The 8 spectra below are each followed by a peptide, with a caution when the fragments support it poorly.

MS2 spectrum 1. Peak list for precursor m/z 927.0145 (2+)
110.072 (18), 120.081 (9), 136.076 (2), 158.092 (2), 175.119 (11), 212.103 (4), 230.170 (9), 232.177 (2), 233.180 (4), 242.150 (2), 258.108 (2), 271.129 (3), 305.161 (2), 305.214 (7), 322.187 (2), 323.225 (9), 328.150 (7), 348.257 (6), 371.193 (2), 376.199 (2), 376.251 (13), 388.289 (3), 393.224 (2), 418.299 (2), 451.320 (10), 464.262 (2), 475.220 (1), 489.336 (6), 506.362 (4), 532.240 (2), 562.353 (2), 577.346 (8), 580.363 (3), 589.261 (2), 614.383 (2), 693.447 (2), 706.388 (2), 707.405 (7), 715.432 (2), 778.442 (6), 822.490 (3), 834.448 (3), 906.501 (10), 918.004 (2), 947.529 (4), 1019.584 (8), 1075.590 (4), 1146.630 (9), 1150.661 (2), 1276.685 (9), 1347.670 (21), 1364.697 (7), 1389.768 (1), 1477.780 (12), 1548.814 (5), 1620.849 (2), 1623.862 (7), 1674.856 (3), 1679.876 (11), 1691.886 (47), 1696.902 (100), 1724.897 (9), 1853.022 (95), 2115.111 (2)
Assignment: unidentified

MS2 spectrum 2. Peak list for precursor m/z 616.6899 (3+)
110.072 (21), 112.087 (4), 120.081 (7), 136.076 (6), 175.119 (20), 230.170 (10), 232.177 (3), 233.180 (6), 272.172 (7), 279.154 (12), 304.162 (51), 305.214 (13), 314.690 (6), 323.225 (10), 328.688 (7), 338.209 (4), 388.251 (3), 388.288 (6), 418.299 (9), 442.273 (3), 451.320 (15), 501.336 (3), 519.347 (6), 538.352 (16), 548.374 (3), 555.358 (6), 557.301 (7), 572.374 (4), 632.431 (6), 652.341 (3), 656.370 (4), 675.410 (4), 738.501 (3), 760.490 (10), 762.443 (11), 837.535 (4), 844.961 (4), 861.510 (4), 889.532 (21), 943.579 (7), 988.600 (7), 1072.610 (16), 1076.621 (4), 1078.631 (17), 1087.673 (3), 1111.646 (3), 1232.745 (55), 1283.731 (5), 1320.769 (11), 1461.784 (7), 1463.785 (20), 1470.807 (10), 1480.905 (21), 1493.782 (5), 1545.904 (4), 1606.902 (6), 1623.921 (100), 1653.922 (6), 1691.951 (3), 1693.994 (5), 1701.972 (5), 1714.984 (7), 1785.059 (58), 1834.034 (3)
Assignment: [TMTpro]-M[Oxidation]LATLFK[TMTpro]DER
Assignment confidence: 45%
Lower-ranked matches: another sequence or form (55%)
Ion assignments: y1+ at 175.119, y2+ at 304.162, y6+ at 1111.646, y8+ at 1283.731, b2-CH4SO+ at 501.336, b3-CH4SO+ at 572.374, b8-CH4SO+ at 1480.905, Imm-R-NH3 at 112.087, Imm-F at 120.081, tag ion at 305.214

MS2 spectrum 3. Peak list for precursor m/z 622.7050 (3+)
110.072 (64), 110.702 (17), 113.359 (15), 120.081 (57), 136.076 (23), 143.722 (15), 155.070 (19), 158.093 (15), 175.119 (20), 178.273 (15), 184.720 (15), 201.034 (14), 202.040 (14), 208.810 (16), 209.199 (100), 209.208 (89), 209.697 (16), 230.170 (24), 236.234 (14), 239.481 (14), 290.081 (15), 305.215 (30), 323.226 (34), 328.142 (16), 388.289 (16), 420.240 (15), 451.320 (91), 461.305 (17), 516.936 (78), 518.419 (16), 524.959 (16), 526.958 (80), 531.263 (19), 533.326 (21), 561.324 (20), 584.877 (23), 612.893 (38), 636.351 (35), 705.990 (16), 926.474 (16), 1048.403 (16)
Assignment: unassigned

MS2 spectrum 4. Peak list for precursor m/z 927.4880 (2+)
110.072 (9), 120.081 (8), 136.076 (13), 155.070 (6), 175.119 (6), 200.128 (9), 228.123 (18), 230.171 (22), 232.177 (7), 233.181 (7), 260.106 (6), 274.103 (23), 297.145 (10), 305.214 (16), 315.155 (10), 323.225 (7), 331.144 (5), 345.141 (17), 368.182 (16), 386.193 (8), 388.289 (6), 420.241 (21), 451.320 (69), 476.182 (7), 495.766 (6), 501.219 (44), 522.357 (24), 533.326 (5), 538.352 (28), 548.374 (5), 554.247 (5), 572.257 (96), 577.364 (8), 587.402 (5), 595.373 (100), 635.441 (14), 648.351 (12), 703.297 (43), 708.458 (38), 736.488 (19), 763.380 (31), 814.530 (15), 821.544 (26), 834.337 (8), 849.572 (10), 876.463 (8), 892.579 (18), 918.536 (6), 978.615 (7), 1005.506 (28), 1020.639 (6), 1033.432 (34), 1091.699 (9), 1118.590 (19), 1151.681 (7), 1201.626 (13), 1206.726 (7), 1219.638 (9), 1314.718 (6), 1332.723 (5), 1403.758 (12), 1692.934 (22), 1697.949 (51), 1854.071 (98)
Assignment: none found

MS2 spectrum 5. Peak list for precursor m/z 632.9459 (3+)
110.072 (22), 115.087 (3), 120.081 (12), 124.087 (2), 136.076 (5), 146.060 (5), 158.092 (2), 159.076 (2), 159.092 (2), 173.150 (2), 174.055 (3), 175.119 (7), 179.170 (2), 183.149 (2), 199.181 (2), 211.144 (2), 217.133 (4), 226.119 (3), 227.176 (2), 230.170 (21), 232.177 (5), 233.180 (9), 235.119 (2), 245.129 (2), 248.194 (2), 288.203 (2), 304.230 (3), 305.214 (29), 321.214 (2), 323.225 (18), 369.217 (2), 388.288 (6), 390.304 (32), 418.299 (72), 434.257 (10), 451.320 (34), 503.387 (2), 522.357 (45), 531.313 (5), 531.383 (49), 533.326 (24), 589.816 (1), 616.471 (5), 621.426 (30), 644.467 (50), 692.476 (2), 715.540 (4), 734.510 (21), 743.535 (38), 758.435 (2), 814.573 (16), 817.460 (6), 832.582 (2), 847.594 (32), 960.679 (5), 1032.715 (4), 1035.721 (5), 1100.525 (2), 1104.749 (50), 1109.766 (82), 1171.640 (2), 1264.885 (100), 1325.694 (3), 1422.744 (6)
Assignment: no peptide assigned

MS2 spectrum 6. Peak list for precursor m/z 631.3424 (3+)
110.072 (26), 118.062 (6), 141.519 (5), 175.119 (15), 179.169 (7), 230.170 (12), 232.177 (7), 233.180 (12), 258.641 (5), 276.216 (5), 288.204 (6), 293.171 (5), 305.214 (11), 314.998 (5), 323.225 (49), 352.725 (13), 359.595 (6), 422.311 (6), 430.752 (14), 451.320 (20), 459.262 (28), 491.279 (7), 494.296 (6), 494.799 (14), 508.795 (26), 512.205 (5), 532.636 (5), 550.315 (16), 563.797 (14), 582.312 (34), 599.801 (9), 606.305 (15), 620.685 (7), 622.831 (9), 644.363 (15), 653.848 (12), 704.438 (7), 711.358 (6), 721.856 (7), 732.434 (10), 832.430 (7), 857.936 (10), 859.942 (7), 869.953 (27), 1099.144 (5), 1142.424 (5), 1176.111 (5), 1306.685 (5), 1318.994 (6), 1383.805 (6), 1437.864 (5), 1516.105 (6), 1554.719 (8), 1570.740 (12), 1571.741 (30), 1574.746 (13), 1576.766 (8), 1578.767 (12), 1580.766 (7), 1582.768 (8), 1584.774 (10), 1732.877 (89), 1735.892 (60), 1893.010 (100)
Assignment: no peptide assigned

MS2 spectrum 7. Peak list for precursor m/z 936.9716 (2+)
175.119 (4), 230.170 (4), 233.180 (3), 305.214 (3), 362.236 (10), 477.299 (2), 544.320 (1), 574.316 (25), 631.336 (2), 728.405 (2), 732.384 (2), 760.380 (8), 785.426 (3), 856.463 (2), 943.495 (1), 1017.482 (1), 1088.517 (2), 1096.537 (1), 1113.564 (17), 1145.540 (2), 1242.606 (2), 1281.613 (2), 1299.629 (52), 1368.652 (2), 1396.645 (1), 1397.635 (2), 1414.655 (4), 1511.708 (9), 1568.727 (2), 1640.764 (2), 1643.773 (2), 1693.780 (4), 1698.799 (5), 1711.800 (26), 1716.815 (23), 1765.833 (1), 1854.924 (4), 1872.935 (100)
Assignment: [TMTpro]-GPDGSSRGFDPHSPR
Assignment confidence: 30%
Lower-ranked matches: another sequence or form (70%)
Ion assignments: y1+ at 175.119, y11+ at 1242.606, y12+ at 1299.629, y13+ at 1414.655, y14+ at 1511.708, b1+ at 362.236, b3+ at 574.316, b4+ at 631.336, b14+ at 1698.799, y12-H2O+ at 1281.613, y13-H2O+ at 1396.645, y13-NH3+ at 1397.635, b7-H2O+ at 943.495, parent+ at 1872.935, tag ion at 305.214

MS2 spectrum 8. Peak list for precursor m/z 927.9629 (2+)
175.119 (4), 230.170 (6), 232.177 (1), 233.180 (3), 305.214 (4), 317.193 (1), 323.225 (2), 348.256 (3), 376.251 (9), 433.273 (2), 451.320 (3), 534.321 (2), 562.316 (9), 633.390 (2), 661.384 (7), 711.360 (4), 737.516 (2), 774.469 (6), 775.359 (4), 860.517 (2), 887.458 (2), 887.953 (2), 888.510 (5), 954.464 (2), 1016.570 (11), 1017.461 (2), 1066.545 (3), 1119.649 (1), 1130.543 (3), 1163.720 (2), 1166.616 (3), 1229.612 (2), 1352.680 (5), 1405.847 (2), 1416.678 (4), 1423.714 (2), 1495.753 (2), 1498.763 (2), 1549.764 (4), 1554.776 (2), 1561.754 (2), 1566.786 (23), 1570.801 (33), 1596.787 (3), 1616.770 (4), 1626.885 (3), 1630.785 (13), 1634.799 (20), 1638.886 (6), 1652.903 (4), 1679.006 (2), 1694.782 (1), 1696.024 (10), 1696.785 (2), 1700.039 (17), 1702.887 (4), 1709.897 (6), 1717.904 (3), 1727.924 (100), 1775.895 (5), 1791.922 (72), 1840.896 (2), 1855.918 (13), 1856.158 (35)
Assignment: [TMTpro]-AGEVLNQPM[Oxidation]MM[Oxidation]AAR
Assignment confidence: 40%
Lower-ranked matches: [TMTpro]-AGEVLNQPM[Oxidation]M[Oxidation]MAAR (25%); [TMTpro]-AGEVLNQPMM[Oxidation]M[Oxidation]AAR (25%)
Localization is not certain.
Ion assignments for the leading candidate: y1+ at 175.119, y3+ at 317.193, b1+ at 376.251, b2+ at 433.273, b3+ at 562.316, b4+ at 661.384, b5+ at 774.469, b6+ at 888.510, b7+ at 1016.570, y7-CH4SO+ at 775.359, y9-CH4SO+ at 1017.461, y10-CH4SO+ at 1130.543, y11-CH4SO+ at 1229.612, a1+ at 348.256, a3+ at 534.321, a4+ at 633.390, a6+ at 860.517, tag ion at 305.214

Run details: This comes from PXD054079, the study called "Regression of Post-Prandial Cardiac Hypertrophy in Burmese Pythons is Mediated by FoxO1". Source organism: Python bivittatus. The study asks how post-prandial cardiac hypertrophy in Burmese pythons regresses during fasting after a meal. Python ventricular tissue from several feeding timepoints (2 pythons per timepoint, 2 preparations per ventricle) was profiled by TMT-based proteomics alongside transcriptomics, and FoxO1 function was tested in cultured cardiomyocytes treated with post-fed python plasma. Ventricle lysed in SDS buffer, reduced/alkylated, SP3 digestion with Lys-C/trypsin, TMTpro 16-plex labelling, high-pH reversed-phase fractionation into 12 fractions, nano C18 LC on Q Exactive HF-X, HCD MS2 data-dependent top-15. Protein cleavage by trypsin. The instrument in this experiment was Q Exactive HF-X. The peak lists were processed by MaxQuant, which moves fragments of known charge to their 1+ m/z.